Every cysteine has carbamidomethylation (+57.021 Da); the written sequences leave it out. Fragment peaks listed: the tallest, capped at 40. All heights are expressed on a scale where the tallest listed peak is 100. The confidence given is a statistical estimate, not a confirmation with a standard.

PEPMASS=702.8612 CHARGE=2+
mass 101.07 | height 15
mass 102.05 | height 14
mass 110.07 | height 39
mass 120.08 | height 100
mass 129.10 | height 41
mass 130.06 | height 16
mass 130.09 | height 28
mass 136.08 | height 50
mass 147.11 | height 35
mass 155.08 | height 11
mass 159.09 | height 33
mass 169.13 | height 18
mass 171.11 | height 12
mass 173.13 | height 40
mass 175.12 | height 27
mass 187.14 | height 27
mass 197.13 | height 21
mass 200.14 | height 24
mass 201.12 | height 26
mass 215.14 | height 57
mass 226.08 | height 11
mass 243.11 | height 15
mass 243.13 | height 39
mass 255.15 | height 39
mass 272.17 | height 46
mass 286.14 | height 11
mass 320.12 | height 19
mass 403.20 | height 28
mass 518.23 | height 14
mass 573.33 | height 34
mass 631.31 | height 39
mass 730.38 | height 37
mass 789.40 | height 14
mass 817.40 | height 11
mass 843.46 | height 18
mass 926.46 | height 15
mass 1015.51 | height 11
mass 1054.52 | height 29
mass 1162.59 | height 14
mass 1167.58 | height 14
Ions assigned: y1 = 175.12, y4 = 403.20, y5 = 518.23, y6 = 631.31, y7 = 730.38, y8 = 843.46, y10 = 1015.51, b2 = 243.13, a2 = 215.14, internal GDL = 286.14, internal FGD = 320.12, imm E = 102.05, imm F = 120.08
Suggested sequence: LEFGDLVIDNGGR, probability 99%
Chemical formula: C61H97N17O21; Calculated mass: 1403.7045 Da; Precursor mass error: +2.4 ppm; Matched intensity: 38%; Backbone bonds with an ion: 8 of 12; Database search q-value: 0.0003; Observed mass: 1403.708 Da; Stretches of unproven order: L1-E2, G4-D5, N10-G12

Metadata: Protease used: trypsin. The peptides were measured on Q Exactive. Fragments with a clear isotope pattern were recalculated as singly charged ions.